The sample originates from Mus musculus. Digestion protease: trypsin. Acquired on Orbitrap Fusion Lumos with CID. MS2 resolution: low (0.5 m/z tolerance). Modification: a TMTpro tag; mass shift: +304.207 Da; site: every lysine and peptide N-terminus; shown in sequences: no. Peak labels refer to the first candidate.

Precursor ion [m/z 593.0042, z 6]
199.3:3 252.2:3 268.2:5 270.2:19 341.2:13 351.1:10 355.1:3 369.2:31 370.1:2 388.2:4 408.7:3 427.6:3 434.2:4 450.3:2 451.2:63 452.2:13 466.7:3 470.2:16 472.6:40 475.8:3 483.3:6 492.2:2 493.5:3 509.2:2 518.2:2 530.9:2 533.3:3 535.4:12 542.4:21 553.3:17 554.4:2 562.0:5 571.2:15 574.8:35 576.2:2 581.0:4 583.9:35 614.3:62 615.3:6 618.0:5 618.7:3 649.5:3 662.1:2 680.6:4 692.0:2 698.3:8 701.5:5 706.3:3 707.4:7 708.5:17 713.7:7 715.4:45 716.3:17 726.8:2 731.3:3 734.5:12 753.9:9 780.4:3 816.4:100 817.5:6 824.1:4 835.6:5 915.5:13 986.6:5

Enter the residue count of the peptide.
Residue count: 24.

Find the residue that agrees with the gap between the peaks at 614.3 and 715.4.
A difference of 101.1 is observed; it matches threonine (T), residue mass 101.0.

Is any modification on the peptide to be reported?
No, there is none to report.

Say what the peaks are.
y4+: 816.4
y1+: 451.2
y2+: 614.3
y3+: 715.4
y7++: 542.4
b2+: 553.3
b7++: 708.5
y3+ isotope: 716.3
y1+ isotope: 452.2
y5+: 915.5
y4+ isotope: 817.5
y2+ isotope: 615.3
y6+: 986.6
y4++: 408.7
b2+ isotope: 554.4

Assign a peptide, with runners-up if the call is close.
TFTVTEKPEVIDASELTPAVTTYK
P(correct): 99%
Alternative assignments: none in contention